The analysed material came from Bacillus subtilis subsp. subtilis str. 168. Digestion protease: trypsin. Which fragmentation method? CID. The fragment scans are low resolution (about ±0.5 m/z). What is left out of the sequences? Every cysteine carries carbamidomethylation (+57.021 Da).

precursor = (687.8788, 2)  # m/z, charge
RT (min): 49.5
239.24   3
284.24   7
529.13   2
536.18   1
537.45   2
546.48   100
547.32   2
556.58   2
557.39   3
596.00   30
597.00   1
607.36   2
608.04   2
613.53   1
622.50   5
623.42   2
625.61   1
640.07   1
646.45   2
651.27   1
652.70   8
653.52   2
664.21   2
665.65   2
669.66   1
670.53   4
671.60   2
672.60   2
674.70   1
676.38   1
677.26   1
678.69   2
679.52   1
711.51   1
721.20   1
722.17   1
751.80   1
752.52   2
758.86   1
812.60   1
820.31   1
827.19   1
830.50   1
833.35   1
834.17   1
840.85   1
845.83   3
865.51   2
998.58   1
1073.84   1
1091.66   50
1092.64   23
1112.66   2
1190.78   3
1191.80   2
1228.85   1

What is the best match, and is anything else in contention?
AIVPELTDEFIK
Confidence in the match: 99%

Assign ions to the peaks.
546.48 [y9++], 1091.66 [y9], 596.00 [y10++], 1092.64 [y9 13C], 652.70 [y11++], 284.24 [b3], 1190.78 [y10], 752.52 [y6], 865.51 [y7], 1191.80 [y10 13C], 623.42 [b6]

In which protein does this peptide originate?
ATP synthase subunit delta (atpH, P37811), residues 87 to 98.

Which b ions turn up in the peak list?
b3 and b6.

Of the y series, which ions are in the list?
y6, y7, y9, y10 and y11.

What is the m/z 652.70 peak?
The identity of the m/z 652.70 peak is y11++: the last 11 residues (IVPELTDEFIK), charge 2+.